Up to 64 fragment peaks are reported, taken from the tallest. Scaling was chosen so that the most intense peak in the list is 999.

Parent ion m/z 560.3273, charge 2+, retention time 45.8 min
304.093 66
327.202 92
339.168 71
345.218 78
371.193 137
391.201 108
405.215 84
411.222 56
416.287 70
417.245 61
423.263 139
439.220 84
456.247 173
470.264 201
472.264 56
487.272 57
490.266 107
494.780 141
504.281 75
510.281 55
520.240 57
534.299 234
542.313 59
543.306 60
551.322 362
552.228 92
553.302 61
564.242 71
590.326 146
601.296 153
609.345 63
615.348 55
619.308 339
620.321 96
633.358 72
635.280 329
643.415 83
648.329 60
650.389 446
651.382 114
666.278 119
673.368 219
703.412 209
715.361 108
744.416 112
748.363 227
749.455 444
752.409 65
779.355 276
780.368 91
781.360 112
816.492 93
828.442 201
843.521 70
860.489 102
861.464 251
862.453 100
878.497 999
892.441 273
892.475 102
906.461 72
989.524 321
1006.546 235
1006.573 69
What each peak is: 327.20: internal-VVQ; 371.19: b3+; 391.20: internal-VQY; 405.22: internal-QYI; 423.26: y3+; 456.25: internal-QEVV; 470.26: b4+; 490.27: internal-VVQY; 494.78: y8-H2O++; 504.28: internal-VQYI; 534.30: y4-NH3+; 551.32: y4+; 633.36: y5-NH3+; 650.39: y5+; 749.46: y6+; 860.49: y7-H2O+; 861.46: y7-NH3+; 878.50: y7+; 989.52: y8-NH3+; 1006.55: y8+
Proposed peptide: IQEVVQYIK
Conf.: 99%
PTMs: none | Elemental formula: C52H86N12O15 | Precursor mass error: +5.8 ppm | Matched intensity: 49% | Cleavages seen: 6 of 8 | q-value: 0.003 | Protein: 1-phosphatidylinositol 4,5-bisphosphate phosphodiesterase beta-1 (PLCB1, Q9NQ66) | Position in protein: 1103-1111 | Protein's organism: Homo sapiens | Neutral mass: 1118.640 Da | Peptide ends: one end was not made by the enzyme

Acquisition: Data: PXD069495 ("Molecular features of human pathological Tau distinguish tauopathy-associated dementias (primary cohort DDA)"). The origin of the sample is Homo sapiens. The sample: material: cerebral cortex; clinical group: chronic traumatic encephalopathy; extract: sarkosyl-insoluble fraction. Cleavage enzyme: trypsin. Spectra from timsTOF Pro.